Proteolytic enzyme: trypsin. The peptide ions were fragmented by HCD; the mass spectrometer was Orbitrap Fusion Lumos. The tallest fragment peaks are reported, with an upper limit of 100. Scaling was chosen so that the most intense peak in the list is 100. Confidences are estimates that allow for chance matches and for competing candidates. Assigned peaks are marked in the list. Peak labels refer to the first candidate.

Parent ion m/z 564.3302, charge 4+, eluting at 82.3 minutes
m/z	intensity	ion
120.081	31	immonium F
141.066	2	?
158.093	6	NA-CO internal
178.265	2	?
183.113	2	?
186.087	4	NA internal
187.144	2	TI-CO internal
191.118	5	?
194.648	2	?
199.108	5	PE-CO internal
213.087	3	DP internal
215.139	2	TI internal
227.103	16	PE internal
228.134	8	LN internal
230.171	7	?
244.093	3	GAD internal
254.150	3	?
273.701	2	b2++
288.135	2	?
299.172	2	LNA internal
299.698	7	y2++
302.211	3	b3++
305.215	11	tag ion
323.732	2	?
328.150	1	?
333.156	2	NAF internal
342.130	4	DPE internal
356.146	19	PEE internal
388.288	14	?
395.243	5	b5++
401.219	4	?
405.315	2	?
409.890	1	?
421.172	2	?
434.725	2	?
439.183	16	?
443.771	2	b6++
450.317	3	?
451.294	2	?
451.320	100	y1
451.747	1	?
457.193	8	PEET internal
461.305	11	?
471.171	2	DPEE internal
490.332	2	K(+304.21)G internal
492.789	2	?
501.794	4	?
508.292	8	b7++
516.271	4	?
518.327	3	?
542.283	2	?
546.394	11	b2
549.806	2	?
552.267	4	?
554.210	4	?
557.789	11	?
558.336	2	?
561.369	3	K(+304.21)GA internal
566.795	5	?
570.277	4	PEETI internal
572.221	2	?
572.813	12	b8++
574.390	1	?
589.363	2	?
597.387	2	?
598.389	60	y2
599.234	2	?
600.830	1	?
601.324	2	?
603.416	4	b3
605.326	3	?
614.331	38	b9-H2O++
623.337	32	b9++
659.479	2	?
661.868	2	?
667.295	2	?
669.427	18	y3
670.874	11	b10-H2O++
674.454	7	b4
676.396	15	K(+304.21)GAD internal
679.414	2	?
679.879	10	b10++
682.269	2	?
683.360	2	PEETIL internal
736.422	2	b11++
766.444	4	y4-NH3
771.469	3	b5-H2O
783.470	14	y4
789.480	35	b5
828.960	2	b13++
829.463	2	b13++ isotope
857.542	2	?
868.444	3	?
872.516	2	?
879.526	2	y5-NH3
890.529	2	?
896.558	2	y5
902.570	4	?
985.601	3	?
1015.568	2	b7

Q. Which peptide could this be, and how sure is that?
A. LK(+304.21)GADPEETILNAFK(+304.21) - 99%

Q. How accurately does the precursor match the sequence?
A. Calculation gives m/z 564.3289, hence an error of +2.3 ppm.